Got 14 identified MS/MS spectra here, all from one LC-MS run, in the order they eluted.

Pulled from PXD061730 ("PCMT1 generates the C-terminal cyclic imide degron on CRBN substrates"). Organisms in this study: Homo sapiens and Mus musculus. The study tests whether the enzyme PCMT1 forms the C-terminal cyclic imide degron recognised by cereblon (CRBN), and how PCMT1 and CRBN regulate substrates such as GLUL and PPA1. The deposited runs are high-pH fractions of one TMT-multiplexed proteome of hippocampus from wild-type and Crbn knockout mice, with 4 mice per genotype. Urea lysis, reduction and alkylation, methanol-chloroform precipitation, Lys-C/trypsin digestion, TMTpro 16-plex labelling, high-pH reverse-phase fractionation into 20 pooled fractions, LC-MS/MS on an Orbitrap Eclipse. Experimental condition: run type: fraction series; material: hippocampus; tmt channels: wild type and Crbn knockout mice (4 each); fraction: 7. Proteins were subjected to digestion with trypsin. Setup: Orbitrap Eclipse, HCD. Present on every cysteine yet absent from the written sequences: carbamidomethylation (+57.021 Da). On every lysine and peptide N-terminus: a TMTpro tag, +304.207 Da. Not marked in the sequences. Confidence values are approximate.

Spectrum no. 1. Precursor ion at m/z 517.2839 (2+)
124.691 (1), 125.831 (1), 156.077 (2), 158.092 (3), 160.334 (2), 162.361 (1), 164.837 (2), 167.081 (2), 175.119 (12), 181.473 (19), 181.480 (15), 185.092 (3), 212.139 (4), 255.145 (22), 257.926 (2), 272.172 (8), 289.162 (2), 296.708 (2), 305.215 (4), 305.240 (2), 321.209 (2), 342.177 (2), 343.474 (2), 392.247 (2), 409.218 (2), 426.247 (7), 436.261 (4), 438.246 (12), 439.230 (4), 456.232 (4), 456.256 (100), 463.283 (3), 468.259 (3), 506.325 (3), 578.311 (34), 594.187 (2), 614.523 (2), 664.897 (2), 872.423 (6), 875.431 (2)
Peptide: SADPSPR
How sure: strong
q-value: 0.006
Observed mass: 1032.553 Da
Matched peaks: y1-NH3+ 158.092 | PS-H2O internal 167.081 | y1+ 175.119 | PS internal 185.092 | y2-NH3+ 255.145 | y2+ 272.172 | cleaved tag 305.215 | y3-NH3+ 342.177 | b1+ 392.247 | y4-H2O+ 438.246 | y4-NH3+ 439.230 | y4+ 456.256 | b2+ 463.283 | b3+ 578.311

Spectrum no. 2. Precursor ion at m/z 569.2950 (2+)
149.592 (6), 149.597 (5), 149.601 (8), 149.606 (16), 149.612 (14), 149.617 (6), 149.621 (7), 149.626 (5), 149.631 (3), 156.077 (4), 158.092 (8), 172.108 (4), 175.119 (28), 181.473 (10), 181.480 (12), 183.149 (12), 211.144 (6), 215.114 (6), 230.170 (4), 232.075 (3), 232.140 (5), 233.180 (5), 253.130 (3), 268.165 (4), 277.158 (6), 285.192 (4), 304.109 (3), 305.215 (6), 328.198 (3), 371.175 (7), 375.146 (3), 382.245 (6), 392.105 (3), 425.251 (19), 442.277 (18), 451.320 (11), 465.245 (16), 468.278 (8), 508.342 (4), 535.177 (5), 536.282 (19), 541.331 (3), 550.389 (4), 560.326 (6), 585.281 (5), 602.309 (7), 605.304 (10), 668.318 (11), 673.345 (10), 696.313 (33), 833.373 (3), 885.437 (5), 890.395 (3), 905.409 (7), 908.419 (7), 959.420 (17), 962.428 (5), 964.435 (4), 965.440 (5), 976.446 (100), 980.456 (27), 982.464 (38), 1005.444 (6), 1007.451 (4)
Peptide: CACPLGR
How sure: very strong
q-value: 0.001
Observed mass: 1136.575 Da
Matched peaks: y1-NH3+ 158.092 | y1+ 175.119 | y2-NH3+ 215.114 | y2+ 232.140 | PLG internal 268.165 | cleaved tag 305.215 | y3-NH3+ 328.198 | CPL internal 371.175 | y4-NH3+ 425.251 | y4+ 442.277 | b1+ 465.245 | b2+ 536.282 | y5-NH3+ 585.281 | y5+ 602.309 | a3+ 668.318 | y6+ 673.345 | b3+ 696.313

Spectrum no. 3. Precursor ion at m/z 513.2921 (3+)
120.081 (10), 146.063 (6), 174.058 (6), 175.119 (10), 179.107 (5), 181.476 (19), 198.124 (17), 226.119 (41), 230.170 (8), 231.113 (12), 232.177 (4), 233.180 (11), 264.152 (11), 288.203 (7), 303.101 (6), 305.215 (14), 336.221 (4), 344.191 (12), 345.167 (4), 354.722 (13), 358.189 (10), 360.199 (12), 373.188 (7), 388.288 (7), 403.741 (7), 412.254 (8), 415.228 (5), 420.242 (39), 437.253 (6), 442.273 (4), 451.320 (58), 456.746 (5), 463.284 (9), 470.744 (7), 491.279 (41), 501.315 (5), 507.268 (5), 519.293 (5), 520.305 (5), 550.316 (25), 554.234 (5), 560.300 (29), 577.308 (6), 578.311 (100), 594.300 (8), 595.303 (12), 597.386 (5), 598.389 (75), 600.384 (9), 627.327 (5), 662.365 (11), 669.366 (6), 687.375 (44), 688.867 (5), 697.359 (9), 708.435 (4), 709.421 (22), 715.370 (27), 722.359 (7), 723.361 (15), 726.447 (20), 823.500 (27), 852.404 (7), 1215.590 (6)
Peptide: DASHPQFK
How sure: very strong
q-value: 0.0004
Observed mass: 1536.854 Da
Matched peaks: F immonium 120.081 | PQ-CO internal 198.124 | PQ internal 226.119 | cleaved tag 305.215 | b4++ 358.189 | PQF internal 373.188 | y4-NH3++ 403.741 | y4++ 412.254 | b1+ 420.242 | y1+ 451.320 | a2+ 463.284 | b6++ 470.744 | b2+ 491.279 | a3+ 550.316 | b3-H2O+ 560.300 | b3+ 578.311 | y2+ 598.389 | a4+ 687.375 | b4-H2O+ 697.359 | y3-H2O+ 708.435 | y3-NH3+ 709.421 | b4+ 715.370 | y3+ 726.447 | y4+ 823.500

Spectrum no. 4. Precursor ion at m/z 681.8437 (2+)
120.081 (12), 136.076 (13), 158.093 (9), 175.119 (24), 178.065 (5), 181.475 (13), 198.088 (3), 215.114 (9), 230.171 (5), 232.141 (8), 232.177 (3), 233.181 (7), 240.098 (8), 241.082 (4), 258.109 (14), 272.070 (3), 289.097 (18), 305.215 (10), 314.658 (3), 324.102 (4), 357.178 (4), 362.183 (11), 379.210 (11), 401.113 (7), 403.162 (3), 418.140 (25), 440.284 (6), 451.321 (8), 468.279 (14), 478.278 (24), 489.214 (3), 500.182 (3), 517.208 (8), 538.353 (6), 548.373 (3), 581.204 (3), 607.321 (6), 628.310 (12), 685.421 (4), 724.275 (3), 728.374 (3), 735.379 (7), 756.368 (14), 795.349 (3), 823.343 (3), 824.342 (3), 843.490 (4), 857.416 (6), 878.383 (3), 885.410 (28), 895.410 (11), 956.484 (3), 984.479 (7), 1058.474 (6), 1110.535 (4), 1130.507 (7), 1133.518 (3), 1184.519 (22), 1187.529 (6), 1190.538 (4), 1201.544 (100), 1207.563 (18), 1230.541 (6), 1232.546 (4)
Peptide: YCQEVFGR
How sure: very strong
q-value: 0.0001
Observed mass: 1361.673 Da
Matched peaks: F immonium 120.081 | Y immonium 136.076 | y1-NH3+ 158.093 | y1+ 175.119 | y2-NH3+ 215.114 | y2+ 232.141 | cleaved tag 305.215 | QEV internal 357.178 | y3-NH3+ 362.183 | y3+ 379.210 | CQE internal 418.140 | a1+ 440.284 | b1+ 468.279 | y4+ 478.278 | CQEV internal 517.208 | y5+ 607.321 | b2+ 628.310 | a3+ 728.374 | y6+ 735.379 | b3+ 756.368 | a4+ 857.416 | y7-NH3+ 878.383 | b4+ 885.410 | y7+ 895.410 | a5+ 956.484 | b5+ 984.479

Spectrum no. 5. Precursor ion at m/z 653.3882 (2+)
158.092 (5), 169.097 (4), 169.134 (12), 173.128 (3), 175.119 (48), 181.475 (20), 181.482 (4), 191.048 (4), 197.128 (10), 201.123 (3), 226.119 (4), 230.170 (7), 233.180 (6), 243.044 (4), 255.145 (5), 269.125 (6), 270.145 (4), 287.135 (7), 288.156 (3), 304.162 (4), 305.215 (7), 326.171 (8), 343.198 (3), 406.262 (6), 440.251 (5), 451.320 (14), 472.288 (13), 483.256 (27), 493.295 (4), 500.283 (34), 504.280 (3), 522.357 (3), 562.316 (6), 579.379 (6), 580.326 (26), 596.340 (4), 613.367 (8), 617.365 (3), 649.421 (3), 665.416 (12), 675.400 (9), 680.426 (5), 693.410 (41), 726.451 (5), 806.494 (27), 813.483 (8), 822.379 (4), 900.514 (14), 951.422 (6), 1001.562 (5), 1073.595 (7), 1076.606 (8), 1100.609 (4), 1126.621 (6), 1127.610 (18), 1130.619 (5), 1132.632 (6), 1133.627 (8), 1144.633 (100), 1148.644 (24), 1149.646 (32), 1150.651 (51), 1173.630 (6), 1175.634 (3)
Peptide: TSSIIPVER
How sure: very strong
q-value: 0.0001
Observed mass: 1304.762 Da
Matched peaks: y1-NH3+ 158.092 | y1+ 175.119 | SSI-H2O internal 270.145 | y2-NH3+ 287.135 | SSI internal 288.156 | y2+ 304.162 | cleaved tag 305.215 | PVE internal 326.171 | b1+ 406.262 | y4-NH3+ 483.256 | b2+ 493.295 | y4+ 500.283 | b3-H2O+ 562.316 | b3+ 580.326 | y5-NH3+ 596.340 | y5+ 613.367 | a4+ 665.416 | b4-H2O+ 675.400 | b4+ 693.410 | y6+ 726.451 | b5+ 806.494 | y7+ 813.483 | y8+ 900.514

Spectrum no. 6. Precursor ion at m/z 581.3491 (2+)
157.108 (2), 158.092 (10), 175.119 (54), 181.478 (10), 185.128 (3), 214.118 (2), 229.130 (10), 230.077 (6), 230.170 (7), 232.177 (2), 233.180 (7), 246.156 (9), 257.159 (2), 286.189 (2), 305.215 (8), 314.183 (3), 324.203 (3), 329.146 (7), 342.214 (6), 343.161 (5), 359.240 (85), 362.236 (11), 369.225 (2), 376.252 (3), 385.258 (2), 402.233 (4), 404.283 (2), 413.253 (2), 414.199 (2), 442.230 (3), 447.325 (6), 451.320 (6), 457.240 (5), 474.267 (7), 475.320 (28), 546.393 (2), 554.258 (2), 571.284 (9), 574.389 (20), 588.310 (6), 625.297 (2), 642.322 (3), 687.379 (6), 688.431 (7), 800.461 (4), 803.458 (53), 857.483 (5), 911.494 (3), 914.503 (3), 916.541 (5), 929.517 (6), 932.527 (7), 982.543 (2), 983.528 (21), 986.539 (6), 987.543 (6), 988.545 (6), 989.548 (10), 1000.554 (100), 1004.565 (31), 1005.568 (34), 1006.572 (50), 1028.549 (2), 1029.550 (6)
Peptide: GLVNDLAR
How sure: very strong
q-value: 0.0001
Observed mass: 1160.684 Da
Matched peaks: y1-H2O+ 157.108 | y1-NH3+ 158.092 | y1+ 175.119 | LA internal 185.128 | VN internal 214.118 | y2-NH3+ 229.130 | ND internal 230.077 | y2+ 246.156 | cleaved tag 305.215 | VND internal 329.146 | y3-NH3+ 342.214 | NDL internal 343.161 | y3+ 359.240 | b1+ 362.236 | NDLA internal 414.199 | LVND internal 442.230 | a2+ 447.325 | y4-NH3+ 457.240 | y4+ 474.267 | b2+ 475.320 | a3+ 546.393 | y5-NH3+ 571.284 | b3+ 574.389 | y5+ 588.310 | y6+ 687.379 | b4+ 688.431 | y7+ 800.461 | b5+ 803.458 | b6+ 916.541

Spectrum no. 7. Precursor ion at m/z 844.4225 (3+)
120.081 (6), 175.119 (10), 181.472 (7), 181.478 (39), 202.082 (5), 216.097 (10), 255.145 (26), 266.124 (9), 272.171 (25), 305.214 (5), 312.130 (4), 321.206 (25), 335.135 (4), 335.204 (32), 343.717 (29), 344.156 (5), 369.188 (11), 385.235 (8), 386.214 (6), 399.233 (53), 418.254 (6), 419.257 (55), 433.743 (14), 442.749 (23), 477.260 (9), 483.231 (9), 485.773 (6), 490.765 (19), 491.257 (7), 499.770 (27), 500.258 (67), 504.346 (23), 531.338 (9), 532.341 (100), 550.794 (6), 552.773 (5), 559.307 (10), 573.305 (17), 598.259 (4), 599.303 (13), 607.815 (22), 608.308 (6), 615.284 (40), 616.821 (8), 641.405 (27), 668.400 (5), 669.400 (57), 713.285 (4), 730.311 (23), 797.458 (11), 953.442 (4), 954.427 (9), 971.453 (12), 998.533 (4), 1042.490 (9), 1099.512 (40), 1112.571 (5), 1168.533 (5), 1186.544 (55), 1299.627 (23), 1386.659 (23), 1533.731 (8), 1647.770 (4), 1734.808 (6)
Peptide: NLHQSNFSLSGAQIDDNNPR
How sure: very strong
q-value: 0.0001
Observed mass: 2530.246 Da
Matched peaks: F immonium 120.081 | y1+ 175.119 | SN internal 202.082 | QS internal 216.097 | y2-NH3+ 255.145 | HQ internal 266.124 | y2+ 272.171 | cleaved tag 305.214 | b3++ 335.204 | SGAQ internal 344.156 | y3-NH3+ 369.188 | y3+ 386.214 | b4++ 399.233 | b1+ 419.257 | b5-H2O++ 433.743 | b5++ 442.749 | y4-NH3+ 483.231 | b6-H2O++ 490.765 | b6-NH3++ 491.257 | b6++ 499.770 | y4+ 500.258 | a2+ 504.346 | b2+ 532.341 | b7++ 573.305 | y5-NH3+ 598.259 | b8-H2O++ 607.815 | b8-NH3++ 608.308 | y5+ 615.284 | b8++ 616.821 | a3+ 641.405 | b3+ 669.400 | y6-NH3+ 713.285 | y6+ 730.311 | b4+ 797.458 | y8-H2O+ 953.442 | y8-NH3+ 954.427 | y8+ 971.453 | b6+ 998.533 | y9+ 1042.490 | y10+ 1099.512 | y11-H2O+ 1168.533 | y11+ 1186.544 | y12+ 1299.627 | y13+ 1386.659 | y14+ 1533.731 | y15+ 1647.770 | y16+ 1734.808

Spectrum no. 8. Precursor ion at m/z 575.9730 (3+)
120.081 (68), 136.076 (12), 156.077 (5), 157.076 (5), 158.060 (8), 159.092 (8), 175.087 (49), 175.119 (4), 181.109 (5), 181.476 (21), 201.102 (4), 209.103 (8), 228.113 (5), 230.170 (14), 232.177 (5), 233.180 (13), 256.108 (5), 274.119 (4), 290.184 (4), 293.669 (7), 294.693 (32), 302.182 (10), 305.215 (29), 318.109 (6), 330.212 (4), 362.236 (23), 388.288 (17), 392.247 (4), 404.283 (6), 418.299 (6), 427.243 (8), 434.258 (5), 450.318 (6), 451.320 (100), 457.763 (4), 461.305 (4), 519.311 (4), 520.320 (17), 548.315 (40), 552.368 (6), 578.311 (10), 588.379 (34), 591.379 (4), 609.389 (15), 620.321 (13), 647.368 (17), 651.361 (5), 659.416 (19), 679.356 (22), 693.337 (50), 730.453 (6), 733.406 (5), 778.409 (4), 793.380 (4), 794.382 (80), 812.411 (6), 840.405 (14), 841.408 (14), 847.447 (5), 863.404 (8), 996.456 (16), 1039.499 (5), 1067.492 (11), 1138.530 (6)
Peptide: GWMDW[Oxidation]AAHK
How sure: very strong
Observed mass: 1724.897 Da
Matched peaks: W immonium 159.092 | AH-CO internal 181.109 | AH internal 209.103 | W[Oxidation]A internal 274.119 | y2++ 294.693 | cleaved tag 305.215 | DW[Oxidation] internal 318.109 | y3++ 330.212 | b1+ 362.236 | y1+ 451.320 | a2+ 520.320 | b2+ 548.315 | y2+ 588.379 | a3+ 651.361 | y3+ 659.416 | b3+ 679.356 | y4+ 730.453 | b4+ 794.382 | b5+ 996.456 | a6+ 1039.499 | b6+ 1067.492 | b7+ 1138.530

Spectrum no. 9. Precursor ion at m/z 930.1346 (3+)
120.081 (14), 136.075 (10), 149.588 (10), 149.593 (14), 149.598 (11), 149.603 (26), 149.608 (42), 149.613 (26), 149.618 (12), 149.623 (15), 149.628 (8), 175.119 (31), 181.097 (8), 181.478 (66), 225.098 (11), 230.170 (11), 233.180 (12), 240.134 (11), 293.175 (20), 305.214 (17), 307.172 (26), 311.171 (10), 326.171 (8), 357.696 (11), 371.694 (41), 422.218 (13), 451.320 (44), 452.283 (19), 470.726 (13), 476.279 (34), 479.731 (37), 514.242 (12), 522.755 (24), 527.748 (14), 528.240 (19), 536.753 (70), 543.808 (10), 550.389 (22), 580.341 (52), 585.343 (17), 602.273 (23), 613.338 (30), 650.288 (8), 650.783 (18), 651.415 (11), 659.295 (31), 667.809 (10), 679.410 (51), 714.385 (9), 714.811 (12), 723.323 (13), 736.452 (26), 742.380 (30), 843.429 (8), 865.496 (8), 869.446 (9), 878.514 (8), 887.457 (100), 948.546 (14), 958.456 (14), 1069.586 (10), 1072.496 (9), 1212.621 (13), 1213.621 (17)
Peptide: FQVPTAHSEM[Oxidation]QPLDPAAASISDR
How sure: strong
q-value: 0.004
Observed mass: 2787.382 Da
Matched peaks: F immonium 120.081 | y1+ 175.119 | PAA internal 240.134 | cleaved tag 305.214 | PAAA internal 311.171 | PLD internal 326.171 | b1+ 452.283 | b2+ 580.341 | a3+ 651.415 | b3+ 679.410 | y9-H2O+ 869.446 | y9+ 887.457 | b6+ 948.546 | y12+ 1212.621 | y12+ M+1 1213.621
Likely co-fragmented peptide: GNHETDNMNQIYGFEGEVK (3+, m/z 930.79): y1+ 451.320 | b2+ 476.279 | y2+ 550.389 | b3+ 613.338 | y4+ 736.452 | b4+ 742.380 | b5+ 843.429 | y5+ 865.496 | b6+ 958.456 | y7+ 1069.586 | b7+ 1072.496

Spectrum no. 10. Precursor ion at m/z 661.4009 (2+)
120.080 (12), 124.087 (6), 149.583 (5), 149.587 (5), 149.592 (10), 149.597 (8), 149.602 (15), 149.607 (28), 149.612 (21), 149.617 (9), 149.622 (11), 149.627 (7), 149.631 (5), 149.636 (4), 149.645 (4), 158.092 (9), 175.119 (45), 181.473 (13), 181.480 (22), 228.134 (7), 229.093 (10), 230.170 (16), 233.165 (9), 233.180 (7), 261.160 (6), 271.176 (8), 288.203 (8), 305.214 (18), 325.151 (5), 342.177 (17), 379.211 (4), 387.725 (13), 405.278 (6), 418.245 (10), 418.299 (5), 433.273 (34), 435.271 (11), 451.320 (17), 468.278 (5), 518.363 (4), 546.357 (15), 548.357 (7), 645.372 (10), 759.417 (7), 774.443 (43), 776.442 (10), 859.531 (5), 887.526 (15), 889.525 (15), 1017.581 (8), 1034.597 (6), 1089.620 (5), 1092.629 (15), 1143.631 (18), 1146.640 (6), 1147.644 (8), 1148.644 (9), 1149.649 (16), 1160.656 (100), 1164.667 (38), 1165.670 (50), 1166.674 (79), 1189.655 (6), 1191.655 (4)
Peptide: QINNIFLR
How sure: very strong
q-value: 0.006
Observed mass: 1320.787 Da
Matched peaks: F immonium 120.080 | y1-NH3+ 158.092 | y1+ 175.119 | y2-NH3+ 271.176 | y2+ 288.203 | cleaved tag 305.214 | INN internal 342.177 | a1+ 405.278 | y3-NH3+ 418.245 | b1+ 433.273 | y3+ 435.271 | a2+ 518.363 | b2+ 546.357 | y4+ 548.357 | y5-NH3+ 645.372 | y6-NH3+ 759.417 | b4+ 774.443 | y6+ 776.442 | a5+ 859.531 | b5+ 887.526 | y7+ 889.525 | b6+ 1034.597

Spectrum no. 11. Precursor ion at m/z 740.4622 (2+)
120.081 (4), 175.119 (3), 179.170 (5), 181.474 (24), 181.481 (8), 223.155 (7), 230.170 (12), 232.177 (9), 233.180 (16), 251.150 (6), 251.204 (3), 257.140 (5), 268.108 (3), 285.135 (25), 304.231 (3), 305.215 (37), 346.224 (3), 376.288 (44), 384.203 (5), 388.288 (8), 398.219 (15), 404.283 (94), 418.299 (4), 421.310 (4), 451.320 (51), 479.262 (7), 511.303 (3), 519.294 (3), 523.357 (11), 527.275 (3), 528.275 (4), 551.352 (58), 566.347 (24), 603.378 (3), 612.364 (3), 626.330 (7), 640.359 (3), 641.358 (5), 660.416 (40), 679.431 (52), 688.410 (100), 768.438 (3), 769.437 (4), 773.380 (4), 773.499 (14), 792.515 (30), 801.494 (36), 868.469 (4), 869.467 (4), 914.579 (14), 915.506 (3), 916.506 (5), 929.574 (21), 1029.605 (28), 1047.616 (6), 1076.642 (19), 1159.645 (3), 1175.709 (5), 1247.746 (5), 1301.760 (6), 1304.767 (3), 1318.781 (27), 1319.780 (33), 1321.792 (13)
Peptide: VFHILDK
How sure: very strong
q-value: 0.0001
Observed mass: 1478.910 Da
Matched peaks: F immonium 120.081 | HI-CO internal 223.155 | HI internal 251.150 | FH-CO internal 257.140 | FH internal 285.135 | cleaved tag 305.215 | a1+ 376.288 | FHI internal 398.219 | b1+ 404.283 | y1+ 451.320 | HILD internal 479.262 | FHIL internal 511.303 | a2+ 523.357 | b2+ 551.352 | y2+ 566.347 | a3+ 660.416 | y3+ 679.431 | b3+ 688.410 | a4+ 773.499 | y4+ 792.515 | b4+ 801.494 | b5+ 914.579 | y5+ 929.574 | b6+ 1029.605 | y6+ 1076.642

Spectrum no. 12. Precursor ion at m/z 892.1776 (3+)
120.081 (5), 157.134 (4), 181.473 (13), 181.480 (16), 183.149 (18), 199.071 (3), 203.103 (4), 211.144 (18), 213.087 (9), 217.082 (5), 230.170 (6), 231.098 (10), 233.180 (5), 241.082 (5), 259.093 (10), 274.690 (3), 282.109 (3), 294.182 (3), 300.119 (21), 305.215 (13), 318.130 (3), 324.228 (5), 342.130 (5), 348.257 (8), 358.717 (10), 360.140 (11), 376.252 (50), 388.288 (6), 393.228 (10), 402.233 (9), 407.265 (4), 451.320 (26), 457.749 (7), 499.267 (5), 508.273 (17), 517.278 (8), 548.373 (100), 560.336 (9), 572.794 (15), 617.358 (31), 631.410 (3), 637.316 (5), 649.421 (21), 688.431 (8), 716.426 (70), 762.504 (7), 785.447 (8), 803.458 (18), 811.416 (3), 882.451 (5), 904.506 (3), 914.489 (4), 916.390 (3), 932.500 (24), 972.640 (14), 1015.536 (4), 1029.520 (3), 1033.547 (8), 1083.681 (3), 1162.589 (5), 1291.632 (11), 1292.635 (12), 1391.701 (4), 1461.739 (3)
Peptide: APSGVSETEEVALQPLLTPK
How sure: very strong
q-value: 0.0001
Observed mass: 2673.511 Da
Matched peaks: PL-CO internal 183.149 | SE-H2O internal 199.071 | ET-CO internal 203.103 | PL internal 211.144 | ET-H2O internal 213.087 | SE internal 217.082 | ET internal 231.098 | EE-H2O internal 241.082 | EE internal 259.093 | y2++ 274.690 | SET-H2O internal 300.119 | cleaved tag 305.215 | SET internal 318.130 | PLL internal 324.228 | ETE-H2O internal 342.130 | a1+ 348.257 | ETE internal 360.140 | b1+ 376.252 | y1+ 451.320 | y2+ 548.373 | b3+ 560.336 | b4+ 617.358 | y3-H2O+ 631.410 | y3+ 649.421 | a5+ 688.431 | b5+ 716.426 | y4+ 762.504 | b6-H2O+ 785.447 | b6+ 803.458 | a7+ 904.506 | b7-H2O+ 914.489 | b7+ 932.500 | y6+ 972.640 | b8-H2O+ 1015.536 | b8+ 1033.547 | y7-NH3+ 1083.681 | b9+ 1162.589 | b10+ 1291.632 | b10+ M+1 1292.635 | b12+ 1461.739

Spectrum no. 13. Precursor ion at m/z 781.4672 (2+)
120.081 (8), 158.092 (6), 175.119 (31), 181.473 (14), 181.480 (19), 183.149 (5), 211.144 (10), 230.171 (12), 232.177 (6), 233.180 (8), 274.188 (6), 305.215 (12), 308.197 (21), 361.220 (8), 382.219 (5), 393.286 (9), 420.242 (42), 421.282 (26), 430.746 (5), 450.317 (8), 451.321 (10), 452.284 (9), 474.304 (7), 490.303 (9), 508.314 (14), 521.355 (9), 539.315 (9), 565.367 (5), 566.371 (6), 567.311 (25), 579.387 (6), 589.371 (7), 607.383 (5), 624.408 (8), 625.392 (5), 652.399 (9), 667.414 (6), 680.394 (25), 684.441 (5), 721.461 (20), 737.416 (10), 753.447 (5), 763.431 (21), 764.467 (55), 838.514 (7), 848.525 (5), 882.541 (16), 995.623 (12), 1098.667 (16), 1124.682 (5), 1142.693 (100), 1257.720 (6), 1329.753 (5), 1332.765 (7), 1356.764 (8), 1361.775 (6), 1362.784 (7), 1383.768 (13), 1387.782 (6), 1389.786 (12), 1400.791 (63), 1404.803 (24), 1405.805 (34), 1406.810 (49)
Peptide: DFLTPPLLSVR
How sure: very strong
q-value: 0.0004
Observed mass: 1560.920 Da
Matched peaks: F immonium 120.081 | y1-NH3+ 158.092 | y1+ 175.119 | PL-CO internal 183.149 | PL internal 211.144 | y2+ 274.188 | cleaved tag 305.215 | PPL internal 308.197 | y3+ 361.220 | b1+ 420.242 | PPLL internal 421.282 | y4+ 474.304 | PPLLS internal 508.314 | a2+ 539.315 | b2+ 567.311 | PPLLSV internal 607.383 | a3+ 652.399 | y6-NH3+ 667.414 | b3+ 680.394 | y6+ 684.441 | b4-H2O+ 763.431 | y7-NH3+ 764.467 | y8+ 882.541 | y9+ 995.623 | y10-H2O+ 1124.682 | y10+ 1142.693

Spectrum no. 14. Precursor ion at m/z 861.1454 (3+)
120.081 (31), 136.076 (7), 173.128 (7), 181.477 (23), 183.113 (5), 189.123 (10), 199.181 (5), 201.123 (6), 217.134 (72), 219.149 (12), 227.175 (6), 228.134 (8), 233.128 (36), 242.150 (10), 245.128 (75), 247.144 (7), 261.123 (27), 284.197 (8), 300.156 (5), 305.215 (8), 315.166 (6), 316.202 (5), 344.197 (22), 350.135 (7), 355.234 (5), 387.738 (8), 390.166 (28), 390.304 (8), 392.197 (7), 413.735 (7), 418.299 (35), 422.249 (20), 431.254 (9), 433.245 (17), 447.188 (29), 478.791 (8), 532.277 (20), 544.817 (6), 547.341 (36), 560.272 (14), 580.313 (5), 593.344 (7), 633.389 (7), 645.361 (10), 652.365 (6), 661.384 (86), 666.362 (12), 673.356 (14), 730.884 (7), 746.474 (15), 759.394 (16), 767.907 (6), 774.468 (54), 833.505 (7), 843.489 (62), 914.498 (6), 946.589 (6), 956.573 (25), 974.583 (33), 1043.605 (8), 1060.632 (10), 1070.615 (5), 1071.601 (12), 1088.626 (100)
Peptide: LENLSLNPYEGLLLQFPFVA
How sure: strong
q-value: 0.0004
Observed mass: 2580.414 Da
Matched peaks: F immonium 120.081 | Y immonium 136.076 | LS-CO internal 173.128 | LS-H2O internal 183.113 | y2+ 189.123 | LL-CO internal 199.181 | LS internal 201.123 | FP-CO internal 217.134 | FV-CO internal 219.149 | LL internal 227.175 | NL internal 228.134 | PY-CO internal 233.128 | LQ internal 242.150 | FP internal 245.128 | FV internal 247.144 | PY internal 261.123 | GLL internal 284.197 | EGL internal 300.156 | cleaved tag 305.215 | NLS internal 315.166 | PFV internal 344.197 | YEG internal 350.135 | LLQ internal 355.234 | PYE internal 390.166 | a1+ 390.304 | FPF internal 392.197 | b1+ 418.299 | y4+ 433.245 | PYEG internal 447.188 | b2+ 547.341 | PYEGL internal 560.272 | y5+ 580.313 | a3+ 633.389 | b3+ 661.384 | PYEGLL internal 673.356 | a4+ 746.474 | b4+ 774.468 | b5-H2O+ 843.489 | a6+ 946.589 | b6-H2O+ 956.573 | b6+ 974.583 | a7+ 1060.632 | b7-H2O+ 1070.615 | b7-NH3+ 1071.601 | b7+ 1088.626